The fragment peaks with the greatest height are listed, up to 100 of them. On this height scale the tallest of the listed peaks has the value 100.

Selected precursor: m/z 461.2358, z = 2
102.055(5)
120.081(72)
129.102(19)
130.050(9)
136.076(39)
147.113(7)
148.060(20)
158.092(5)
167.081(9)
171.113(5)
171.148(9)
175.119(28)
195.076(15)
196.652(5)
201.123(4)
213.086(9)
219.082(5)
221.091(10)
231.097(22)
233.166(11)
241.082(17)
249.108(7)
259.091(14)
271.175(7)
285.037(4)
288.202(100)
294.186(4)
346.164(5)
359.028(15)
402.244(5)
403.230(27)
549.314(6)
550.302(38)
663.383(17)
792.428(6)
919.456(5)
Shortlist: {"EELFN[Deamidated]LR": "99%"}
PTMs: deamidation on N5 | Formula: C41H64N10O14 | Monoisotopic mass: 920.4603 Da | Error: -3.6 ppm | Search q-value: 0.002 | Source protein: Large ribosomal subunit protein uL29 (rpmC, P12873) | Stretches of unproven order: none
Labelled peaks: y2 = 288.202, Imm-F = 120.081, y4 = 550.302, y1 = 175.119, y3 = 403.230, a2 = 231.097, b2-H2O = 241.082, y5 = 663.383, b2 = 259.091, y2-NH3 = 271.175, y6 = 792.428, a1 = 102.055, y1-NH3 = 158.092

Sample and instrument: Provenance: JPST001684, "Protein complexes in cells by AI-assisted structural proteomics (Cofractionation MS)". The sample comes from Bacillus subtilis subsp. subtilis str. 168. Sample details: strain: 168. Protease: trypsin. Instrument | Q Exactive.